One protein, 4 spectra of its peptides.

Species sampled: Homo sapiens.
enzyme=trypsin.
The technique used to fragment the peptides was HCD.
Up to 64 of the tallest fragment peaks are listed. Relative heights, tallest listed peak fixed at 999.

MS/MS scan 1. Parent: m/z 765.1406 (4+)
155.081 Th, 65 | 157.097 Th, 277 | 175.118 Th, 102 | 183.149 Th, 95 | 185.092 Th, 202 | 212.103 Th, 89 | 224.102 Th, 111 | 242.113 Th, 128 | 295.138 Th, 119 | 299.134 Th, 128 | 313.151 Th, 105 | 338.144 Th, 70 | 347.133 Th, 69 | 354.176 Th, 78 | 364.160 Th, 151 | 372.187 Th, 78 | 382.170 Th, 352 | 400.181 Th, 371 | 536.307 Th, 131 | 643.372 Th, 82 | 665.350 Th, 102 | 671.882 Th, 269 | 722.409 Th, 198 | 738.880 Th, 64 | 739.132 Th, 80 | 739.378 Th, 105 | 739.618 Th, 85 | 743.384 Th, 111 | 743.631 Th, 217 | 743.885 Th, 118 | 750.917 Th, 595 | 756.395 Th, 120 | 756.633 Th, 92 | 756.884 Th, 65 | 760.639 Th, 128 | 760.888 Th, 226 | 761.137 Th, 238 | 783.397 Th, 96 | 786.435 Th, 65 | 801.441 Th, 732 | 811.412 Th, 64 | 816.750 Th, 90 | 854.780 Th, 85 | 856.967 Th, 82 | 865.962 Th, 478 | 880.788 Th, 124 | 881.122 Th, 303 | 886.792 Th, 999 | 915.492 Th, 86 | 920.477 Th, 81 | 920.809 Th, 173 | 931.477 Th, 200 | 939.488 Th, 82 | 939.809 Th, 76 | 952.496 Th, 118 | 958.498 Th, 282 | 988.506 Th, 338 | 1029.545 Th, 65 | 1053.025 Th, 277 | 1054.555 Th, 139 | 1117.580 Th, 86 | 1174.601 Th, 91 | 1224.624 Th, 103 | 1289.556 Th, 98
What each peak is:
175.118  y1
536.307  y9^2
643.372  y11^2
671.882  y12^2
722.409  y13^2
750.917  y14^2
801.441  y15^2
865.962  y16^2
931.477  y17^2
988.506  y18^2
1053.025  y19^2
1224.624  y22^2
816.750  y22^3
886.792  y24^3
920.477  y25^3
939.488  y26^3
958.498  y27^3
743.384  y28^4
185.092  b2
242.113  b3
299.134  b4
400.181  b5
224.102  b3-18
382.170  b5-18
157.097  a2
372.187  a5
760.639  precursor-18^4
760.888  precursor-17^4
155.081  internal PG
212.103  internal PGG
313.151  internal PGGT
743.631  y28^4 isotope
743.885  y28^4 2nd isotope
761.137  precursor-17^4 isotope
920.809  y25^3 isotope
Suggested sequence: SPGGTPLTNKENMETGTGLTPVMTQALRR (0.99)

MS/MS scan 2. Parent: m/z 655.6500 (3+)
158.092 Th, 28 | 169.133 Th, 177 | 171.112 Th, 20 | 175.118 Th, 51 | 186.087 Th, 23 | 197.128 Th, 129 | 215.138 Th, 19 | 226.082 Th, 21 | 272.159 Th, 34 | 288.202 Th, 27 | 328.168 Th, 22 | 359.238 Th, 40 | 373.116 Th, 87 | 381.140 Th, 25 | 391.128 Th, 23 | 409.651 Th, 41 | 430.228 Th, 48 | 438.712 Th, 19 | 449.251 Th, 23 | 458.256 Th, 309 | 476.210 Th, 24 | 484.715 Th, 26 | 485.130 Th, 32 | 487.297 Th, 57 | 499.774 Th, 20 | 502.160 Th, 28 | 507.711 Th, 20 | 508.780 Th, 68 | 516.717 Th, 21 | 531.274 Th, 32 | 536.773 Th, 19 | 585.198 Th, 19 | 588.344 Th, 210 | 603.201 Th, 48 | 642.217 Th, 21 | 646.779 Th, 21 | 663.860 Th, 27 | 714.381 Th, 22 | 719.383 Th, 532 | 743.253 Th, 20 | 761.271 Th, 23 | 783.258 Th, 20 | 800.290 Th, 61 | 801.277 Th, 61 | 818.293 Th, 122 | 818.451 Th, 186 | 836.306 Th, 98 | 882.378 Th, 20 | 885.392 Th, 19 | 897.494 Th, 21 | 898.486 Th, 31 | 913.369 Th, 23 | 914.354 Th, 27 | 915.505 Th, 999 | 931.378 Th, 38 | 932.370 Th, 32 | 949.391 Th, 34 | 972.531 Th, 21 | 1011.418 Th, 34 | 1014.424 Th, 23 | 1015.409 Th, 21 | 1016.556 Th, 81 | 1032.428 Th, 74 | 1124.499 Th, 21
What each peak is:
175.118  y1
288.202  y2
359.238  y3
487.297  y4
588.344  y5
719.383  y6
818.451  y7
915.505  y8
458.256  y8^2
1016.556  y9
508.780  y9^2
391.128  b3
836.306  b8
949.391  b9
158.092  y1-17
897.494  y8-18
898.486  y8-17
449.251  y8-18^2
499.774  y9-18^2
663.860  y13-18^2
714.381  y14-18^2
226.082  b2-18
373.116  b3-18
502.160  b4-18
603.201  b5-18
761.271  b7-18
818.293  b8-18
885.392  b9-64
931.378  b9-18
932.370  b9-17
1032.428  b10-18
169.133  internal PV-28
171.112  internal GL
197.128  internal PV
215.138  internal LT
272.159  internal TGL
328.168  internal PVM
Suggested sequence: ENM(ox)ETGTGLTPVMTQALR (0.99)

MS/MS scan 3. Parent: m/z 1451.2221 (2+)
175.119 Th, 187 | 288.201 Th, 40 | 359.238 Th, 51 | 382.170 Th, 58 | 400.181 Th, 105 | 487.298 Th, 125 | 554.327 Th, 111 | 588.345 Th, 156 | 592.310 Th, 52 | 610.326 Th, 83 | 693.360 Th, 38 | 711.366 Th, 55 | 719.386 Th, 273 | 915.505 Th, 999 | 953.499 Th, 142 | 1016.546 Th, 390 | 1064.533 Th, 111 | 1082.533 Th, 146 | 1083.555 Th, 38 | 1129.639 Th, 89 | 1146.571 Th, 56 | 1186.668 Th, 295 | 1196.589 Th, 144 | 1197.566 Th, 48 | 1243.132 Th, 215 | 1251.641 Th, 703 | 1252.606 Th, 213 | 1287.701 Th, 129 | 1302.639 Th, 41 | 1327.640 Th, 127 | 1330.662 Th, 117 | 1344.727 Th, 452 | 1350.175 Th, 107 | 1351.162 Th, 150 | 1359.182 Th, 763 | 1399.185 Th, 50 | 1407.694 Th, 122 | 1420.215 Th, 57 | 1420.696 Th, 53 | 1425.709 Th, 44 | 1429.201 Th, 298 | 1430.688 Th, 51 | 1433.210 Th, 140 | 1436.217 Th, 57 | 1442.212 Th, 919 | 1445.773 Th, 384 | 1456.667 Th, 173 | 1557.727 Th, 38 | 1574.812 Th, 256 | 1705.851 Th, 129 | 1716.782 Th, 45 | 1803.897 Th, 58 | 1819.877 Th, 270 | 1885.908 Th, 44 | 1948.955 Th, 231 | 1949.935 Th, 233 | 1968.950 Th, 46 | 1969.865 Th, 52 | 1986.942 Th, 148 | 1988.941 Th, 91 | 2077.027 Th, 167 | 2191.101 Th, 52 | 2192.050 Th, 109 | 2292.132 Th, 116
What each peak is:
175.119  y1
288.201  y2
359.238  y3
487.298  y4
588.345  y5
719.386  y6
915.505  y8
1016.546  y9
1129.639  y10
1186.668  y11
1287.701  y12
1344.727  y13
1445.773  y14
1574.812  y15
1705.851  y16
1819.877  y17
1948.955  y18
2077.027  y19
2191.101  y20
2292.132  y21
1146.571  y21^2
1251.641  y23^2
1330.662  y25^2
1359.182  y26^2
1407.694  y27^2
400.181  b5
610.326  b7
711.366  b8
953.499  b10
1082.533  b11
1196.589  b12
1327.640  b13
1456.667  b14
1557.727  b15
1885.908  b19
1986.942  b20
1243.132  y23-17^2
1350.175  y26-18^2
1399.185  y27-17^2
382.170  b5-18
592.310  b7-18
693.360  b8-18
1064.533  b11-18
1968.950  b20-18
1442.212  precursor-18^2
554.327  internal PLTNK
Suggested sequence: SPGGTPLTNKENMETGTGLTPVMTQALR (0.99)

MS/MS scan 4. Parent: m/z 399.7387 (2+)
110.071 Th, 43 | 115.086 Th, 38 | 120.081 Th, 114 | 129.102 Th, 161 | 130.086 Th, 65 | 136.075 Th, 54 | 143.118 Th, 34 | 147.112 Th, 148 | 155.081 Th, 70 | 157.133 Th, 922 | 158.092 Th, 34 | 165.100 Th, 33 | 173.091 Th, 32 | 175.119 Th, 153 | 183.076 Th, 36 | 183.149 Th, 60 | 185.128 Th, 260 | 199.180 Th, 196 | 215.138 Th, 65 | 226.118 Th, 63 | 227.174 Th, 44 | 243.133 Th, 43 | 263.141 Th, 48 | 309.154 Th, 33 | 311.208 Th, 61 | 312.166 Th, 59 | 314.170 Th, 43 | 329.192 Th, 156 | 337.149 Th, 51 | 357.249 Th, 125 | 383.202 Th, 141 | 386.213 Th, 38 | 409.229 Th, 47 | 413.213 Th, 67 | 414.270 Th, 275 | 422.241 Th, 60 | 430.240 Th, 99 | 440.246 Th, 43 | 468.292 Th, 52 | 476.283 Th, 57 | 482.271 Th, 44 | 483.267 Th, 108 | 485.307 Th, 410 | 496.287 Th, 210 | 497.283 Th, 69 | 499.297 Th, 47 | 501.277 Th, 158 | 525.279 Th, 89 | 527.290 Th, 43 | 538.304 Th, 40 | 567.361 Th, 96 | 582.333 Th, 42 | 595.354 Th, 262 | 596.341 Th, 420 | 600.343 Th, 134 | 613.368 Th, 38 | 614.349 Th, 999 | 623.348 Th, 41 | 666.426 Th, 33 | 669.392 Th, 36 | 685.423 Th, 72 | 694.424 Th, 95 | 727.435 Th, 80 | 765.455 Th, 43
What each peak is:
147.112  y1
357.249  y3
414.270  y4
485.307  y5
614.349  y6
727.435  y7
185.128  b2
314.170  b3
129.102  y1-18
130.086  y1-17
157.133  a2
155.081  internal GP
215.138  internal LQ(deam)-28
226.118  internal AGP
243.133  internal LQ(deam)
Suggested sequence: ALQ(deam)AGPLK (0.99)

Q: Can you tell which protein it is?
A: Proline-rich protein 11 (PRR11, Q96HE9).

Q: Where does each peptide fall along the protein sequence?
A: ALQAGPLK (213-220), SPGGTPLTNKENMETGTGLTPVMTQALR (307-334), SPGGTPLTNKENMETGTGLTPVMTQALRR (307-335), ENMETGTGLTPVMTQALR (317-334).

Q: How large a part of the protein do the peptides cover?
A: Out of 360 residues, 37; that is 10%.